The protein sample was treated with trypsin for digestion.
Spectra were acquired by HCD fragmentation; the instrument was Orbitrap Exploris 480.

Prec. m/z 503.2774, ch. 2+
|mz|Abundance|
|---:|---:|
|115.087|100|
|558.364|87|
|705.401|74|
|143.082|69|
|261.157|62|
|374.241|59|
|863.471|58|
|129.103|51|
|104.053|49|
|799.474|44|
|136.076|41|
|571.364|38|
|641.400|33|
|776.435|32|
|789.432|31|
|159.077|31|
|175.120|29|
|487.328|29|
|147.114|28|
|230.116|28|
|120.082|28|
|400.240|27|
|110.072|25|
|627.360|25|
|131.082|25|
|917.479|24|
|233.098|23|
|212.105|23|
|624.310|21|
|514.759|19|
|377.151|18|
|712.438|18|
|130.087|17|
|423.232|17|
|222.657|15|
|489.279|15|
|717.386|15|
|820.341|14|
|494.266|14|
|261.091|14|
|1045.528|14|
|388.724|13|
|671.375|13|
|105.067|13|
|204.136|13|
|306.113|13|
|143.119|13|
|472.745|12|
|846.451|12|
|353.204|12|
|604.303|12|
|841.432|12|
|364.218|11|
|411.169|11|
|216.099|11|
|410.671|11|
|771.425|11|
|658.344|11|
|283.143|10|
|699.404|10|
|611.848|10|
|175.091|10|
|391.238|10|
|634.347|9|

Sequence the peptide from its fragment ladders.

Charge 2+ and m/z 503.2774 put the neutral mass of the precursor at 1004.540 Da.

Reading from the C-terminal end, the y series starts at water plus a proton (19.018):
y1 147.114: +128.096 = K
y2 204.136: +57.022 = G
y3 261.157: +57.021 = G
y4 374.241: +113.084 = L/I
y5 487.328: +113.087 = L/I
y6 558.364: +71.036 = A
y7 705.401: +147.037 = M(+15.99)
y8 776.435: +71.034 = A
y9 863.471: +87.036 = S
Subtract the last y ion from the whole peptide (MH+): 142.08 = a mass that would fit A + A

b ladder from the N-terminus, baseline proton = 1.007:
b2 143.082: +142.075 = a mass that would fit A + A
b3 230.116: +87.034 = S

Sequence with mass gaps: {142.075}SAM(ox)ALLGGK. L stands for leucine or isoleucine, which have the same mass.

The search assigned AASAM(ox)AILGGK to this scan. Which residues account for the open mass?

AA weighs 142.074, for the gap of 142.075.
Its calculated mass is 1004.532 Da, and the precursor gives 1004.540.

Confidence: 99%
What each peak is:
- y1, 147.114
- y2, 204.136
- y3, 261.157
- y4, 374.241
- y5, 487.328
- y6, 558.364
- y7, 705.401
- y7(2+), 353.204
- y8, 776.435
- y8(2+), 388.724
- y9, 863.471
- b2, 143.082
- b3, 230.116
- y1-18, 129.103
- y1-17, 130.087
- y7-64, 641.400
- y8-64, 712.438
- y9-64, 799.474
- y9-17, 846.451
- y9-18(2+), 423.232
- y10-17, 917.479
- b3-18, 212.105
- b4-18, 283.143
- b10-18, 841.432
- a2, 115.087
- precursor-18(2+), 494.266
- AS-28 internal, 131.082
- AS internal, 159.077
- SAM(ox) internal, 306.113
- ASAM(ox) internal, 377.151
- imm M, 104.053